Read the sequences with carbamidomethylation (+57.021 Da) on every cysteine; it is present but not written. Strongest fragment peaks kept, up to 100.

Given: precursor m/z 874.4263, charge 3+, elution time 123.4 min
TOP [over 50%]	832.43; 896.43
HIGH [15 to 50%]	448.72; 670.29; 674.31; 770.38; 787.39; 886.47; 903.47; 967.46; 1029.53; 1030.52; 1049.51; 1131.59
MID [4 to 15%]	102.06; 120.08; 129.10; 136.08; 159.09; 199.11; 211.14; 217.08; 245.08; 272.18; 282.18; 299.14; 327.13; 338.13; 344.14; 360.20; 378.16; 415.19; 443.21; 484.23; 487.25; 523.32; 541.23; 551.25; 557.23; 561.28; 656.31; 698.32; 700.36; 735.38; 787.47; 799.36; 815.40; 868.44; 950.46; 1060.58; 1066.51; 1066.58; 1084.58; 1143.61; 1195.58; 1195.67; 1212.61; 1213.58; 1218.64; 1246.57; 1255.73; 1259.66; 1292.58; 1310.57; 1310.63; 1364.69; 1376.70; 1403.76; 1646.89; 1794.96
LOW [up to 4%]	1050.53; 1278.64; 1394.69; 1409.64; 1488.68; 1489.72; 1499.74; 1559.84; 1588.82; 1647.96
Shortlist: {"VSMENILVYYVDEVAPTFTM(+15.99)QR": "99%"}
Mods: oxidation on M20
Elemental formula: C117H181N27O37S2
Precursor error: +0.7 ppm
Intensity explained: 53%
Observed mass: 2620.257 Da
Order taken from the database: V1-I6, T19-R22
Fragment assignments:
136.08,immonium Y
344.14,internal VDE
378.16,internal YVD
443.21,internal VDEV
448.72,y7 2+
484.23,y8 2+
551.25,y4
656.31,b6-H2O
674.31,b6
698.32,y5
770.38,b7-NH3
787.39,b7
799.36,y6
832.43,y7-CH4SO
868.44,b8-H2O
886.47,b8
896.43,y7
903.47,y8-CH4SO
967.46,y8
1049.51,y9-NH3
1066.51,y9
1195.58,y10
1212.61,b10
1292.58,y11-H2O
1310.63,y11
1409.64,b12-NH3

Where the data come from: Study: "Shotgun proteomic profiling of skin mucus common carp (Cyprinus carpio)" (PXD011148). Species sampled: Cyprinus carpio. Sample conditions: material: skin mucus; treatment: non-exposed control; group: non-exposed control. The sample was digested using trypsin. What were the spectra measured on? TripleTOF 5600.